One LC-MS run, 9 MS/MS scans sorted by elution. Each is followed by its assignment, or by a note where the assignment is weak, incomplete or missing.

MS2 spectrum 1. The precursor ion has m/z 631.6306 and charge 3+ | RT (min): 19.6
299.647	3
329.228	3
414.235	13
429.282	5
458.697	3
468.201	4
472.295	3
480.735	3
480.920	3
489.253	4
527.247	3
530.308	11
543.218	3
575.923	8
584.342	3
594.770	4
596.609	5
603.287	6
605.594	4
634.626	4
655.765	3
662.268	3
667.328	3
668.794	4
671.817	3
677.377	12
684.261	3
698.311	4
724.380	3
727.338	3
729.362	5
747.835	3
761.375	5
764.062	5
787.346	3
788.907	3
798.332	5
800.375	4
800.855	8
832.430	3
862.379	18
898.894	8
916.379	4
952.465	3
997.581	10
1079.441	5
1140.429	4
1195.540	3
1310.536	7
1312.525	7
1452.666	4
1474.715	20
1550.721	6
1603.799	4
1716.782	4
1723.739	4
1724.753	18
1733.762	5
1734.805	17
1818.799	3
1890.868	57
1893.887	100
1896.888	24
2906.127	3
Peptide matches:
1. SAMEPDREYHFGQAVR (prob. 0.80)
Observed mass: 1891.870 Da
Annotation: 530.31 y5+; 677.38 y6+; 489.25 y8++; 1474.72 y12+; 1734.81 y14+; 787.35 b7+; 916.38 b8+; 458.70 b8++; 1079.44 b9+; 480.74 y8-NH3++; 729.36 y12-NH3++; 1716.78 y14-H2O+

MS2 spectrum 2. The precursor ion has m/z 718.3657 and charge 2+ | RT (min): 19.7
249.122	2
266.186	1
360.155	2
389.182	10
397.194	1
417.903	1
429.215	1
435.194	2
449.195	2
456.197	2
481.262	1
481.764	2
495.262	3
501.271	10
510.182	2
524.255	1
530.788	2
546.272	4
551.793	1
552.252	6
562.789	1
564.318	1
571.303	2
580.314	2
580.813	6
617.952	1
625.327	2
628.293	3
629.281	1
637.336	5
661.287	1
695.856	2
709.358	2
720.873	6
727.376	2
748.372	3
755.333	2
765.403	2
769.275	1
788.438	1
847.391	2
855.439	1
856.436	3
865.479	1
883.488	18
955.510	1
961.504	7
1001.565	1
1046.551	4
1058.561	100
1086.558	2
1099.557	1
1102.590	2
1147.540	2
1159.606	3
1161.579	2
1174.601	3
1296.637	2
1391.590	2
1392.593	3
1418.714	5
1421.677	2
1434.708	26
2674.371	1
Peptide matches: unassigned
Observed mass: 1434.717 Da

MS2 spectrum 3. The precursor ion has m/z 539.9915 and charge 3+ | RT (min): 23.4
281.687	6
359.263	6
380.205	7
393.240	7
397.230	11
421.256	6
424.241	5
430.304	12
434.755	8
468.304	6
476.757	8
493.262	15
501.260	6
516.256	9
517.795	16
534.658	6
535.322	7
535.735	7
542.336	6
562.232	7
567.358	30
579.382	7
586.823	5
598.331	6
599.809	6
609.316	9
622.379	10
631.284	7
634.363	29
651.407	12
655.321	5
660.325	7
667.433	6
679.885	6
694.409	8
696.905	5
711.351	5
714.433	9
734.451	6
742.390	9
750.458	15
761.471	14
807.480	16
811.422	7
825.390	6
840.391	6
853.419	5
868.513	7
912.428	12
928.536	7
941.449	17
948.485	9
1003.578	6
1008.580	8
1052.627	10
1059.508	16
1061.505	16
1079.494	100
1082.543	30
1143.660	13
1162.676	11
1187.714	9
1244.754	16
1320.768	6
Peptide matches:
1. (cam)-QVRPIVGPFHAVLK (prob. 0.65)
Observed mass: 1616.953 Da
Annotation: 359.26 y3+; 430.30 y4+; 567.36 y5+; 714.43 y6+; 434.76 y8++; 393.24 y11+++; 750.46 b6+; 807.48 b7+; 679.89 b12++; 634.36 b5-NH3+; 517.80 b9-NH3++; 421.26 internal HAVL

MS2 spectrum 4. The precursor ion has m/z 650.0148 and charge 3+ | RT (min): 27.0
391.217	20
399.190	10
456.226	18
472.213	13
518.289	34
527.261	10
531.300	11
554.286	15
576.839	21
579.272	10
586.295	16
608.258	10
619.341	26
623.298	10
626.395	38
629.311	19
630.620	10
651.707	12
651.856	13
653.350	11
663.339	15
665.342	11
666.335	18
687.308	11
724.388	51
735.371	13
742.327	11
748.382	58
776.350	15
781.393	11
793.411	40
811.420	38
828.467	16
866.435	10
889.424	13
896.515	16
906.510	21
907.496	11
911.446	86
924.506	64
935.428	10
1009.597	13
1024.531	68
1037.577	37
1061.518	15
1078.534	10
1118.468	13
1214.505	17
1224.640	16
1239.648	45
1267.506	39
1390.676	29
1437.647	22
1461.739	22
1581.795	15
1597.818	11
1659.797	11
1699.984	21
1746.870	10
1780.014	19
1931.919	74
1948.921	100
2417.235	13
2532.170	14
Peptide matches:
1. RPWNVASLIYETK(cam)GEK (prob. 0.50)
2. RPWNVASLIYETKGE(cam)K (prob. 0.20)
Observed mass: 1947.023 Da
Annotation for the leading candidate: 518.29 y4+; 619.34 y5+; 748.38 y6+; 911.45 y7+; 456.23 y7++; 1024.53 y8+; 1224.64 y10+; 554.29 b4+; 653.35 b5+; 724.39 b6+; 811.42 b7+; 924.51 b8+; 1037.58 b9+; 665.34 b11++; 793.41 b7-H2O+; 1009.60 a9+; 579.27 internal YETK(cam)

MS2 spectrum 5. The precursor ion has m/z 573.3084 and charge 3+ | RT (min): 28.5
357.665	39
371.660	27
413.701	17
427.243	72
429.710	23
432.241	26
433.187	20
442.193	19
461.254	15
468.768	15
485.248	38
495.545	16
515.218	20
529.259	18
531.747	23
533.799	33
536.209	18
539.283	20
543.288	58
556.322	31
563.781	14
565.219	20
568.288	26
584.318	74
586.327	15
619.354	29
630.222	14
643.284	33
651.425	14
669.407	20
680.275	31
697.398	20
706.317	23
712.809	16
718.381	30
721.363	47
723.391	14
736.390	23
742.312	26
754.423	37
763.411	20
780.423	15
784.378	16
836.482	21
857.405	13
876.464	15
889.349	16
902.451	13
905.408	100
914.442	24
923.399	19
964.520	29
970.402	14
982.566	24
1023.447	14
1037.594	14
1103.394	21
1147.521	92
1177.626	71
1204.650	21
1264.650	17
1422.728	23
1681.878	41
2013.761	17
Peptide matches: unknown
Observed mass: 1716.903 Da

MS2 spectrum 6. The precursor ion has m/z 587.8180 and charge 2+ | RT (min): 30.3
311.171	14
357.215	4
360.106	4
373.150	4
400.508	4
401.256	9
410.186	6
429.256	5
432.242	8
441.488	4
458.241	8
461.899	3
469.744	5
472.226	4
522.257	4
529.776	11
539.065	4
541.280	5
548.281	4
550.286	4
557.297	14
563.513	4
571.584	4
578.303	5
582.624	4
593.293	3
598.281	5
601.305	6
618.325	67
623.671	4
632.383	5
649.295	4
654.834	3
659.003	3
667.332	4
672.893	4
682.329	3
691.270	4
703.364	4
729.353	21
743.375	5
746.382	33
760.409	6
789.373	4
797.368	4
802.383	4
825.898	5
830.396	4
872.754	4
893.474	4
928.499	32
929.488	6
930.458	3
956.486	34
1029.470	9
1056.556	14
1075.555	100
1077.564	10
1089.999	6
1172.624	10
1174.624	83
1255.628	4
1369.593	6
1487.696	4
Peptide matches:
1. VFS(-h2o)LQWGEVK (prob. 0.90)
Bonds covered: 5 of 9
Taxon: Homo sapiens
Observed mass: 1173.621 Da
Residues whose order the peaks leave open: S3-L4, G7-K10
Annotation: 432.24 y4+; 618.33 y5+; 746.38 y6+; 928.50 y8+; 1075.56 y9+; 429.26 b4+; 743.38 b6+; 357.22 y3-H2O+; 601.31 y5-NH3+; 729.35 y6-NH3+; 529.78 y9-NH3++; 401.26 a4+; 1174.62 parent+; 311.17 internal S(-h2o)LQ; 373.15 internal WGE; 458.24 internal FS(-h2o)LQ

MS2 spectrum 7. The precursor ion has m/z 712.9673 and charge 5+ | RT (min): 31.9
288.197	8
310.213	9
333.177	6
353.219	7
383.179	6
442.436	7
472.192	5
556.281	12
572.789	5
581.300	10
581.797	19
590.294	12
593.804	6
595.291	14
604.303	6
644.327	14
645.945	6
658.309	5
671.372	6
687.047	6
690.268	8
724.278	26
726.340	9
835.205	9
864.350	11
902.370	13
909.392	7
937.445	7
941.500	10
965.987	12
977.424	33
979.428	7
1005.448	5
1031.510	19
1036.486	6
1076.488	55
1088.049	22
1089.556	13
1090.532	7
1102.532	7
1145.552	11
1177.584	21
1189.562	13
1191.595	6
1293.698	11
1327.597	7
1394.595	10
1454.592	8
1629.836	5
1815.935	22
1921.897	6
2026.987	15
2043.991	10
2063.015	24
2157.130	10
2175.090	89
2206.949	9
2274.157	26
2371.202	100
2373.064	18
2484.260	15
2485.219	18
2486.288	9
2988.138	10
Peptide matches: none found
Observed mass: 3559.800 Da

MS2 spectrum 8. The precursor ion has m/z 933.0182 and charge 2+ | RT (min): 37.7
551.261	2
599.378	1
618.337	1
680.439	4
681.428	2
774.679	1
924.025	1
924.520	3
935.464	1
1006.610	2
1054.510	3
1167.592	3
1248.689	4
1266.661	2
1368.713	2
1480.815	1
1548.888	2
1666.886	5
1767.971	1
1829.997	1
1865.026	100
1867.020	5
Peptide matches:
1. VVSVLTVLH(cam)QDWLNGK (prob. 0.30)
2. VVSVLTVLHQD(cam)WLNGK (prob. 0.10)
Observed mass: 1864.022 Da
Annotation for the leading candidate: 1054.51 y8+; 1167.59 y9+; 1266.66 y10+; 1666.89 y14+; 599.38 b6+; 1248.69 b11+; 680.44 b7-H2O+; 1865.03 parent+

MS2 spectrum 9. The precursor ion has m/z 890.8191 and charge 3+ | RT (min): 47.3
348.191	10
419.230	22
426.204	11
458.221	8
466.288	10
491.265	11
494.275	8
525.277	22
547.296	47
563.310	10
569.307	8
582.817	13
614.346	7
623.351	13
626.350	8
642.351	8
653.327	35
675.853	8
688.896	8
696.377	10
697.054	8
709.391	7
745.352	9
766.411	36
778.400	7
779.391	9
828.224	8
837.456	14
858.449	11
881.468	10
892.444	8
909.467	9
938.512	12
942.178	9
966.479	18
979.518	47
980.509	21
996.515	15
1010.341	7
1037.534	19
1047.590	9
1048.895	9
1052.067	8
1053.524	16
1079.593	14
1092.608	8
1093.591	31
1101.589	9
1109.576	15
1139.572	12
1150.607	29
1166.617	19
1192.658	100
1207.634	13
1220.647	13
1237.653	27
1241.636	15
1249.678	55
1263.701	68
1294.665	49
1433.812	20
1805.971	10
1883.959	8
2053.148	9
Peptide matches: unidentified
Observed mass: 2669.435 Da

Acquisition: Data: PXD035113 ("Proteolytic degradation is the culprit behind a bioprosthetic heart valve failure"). The biological material was derived from Homo sapiens. The digestion used trypsin. For these measurements the instrument was maXis.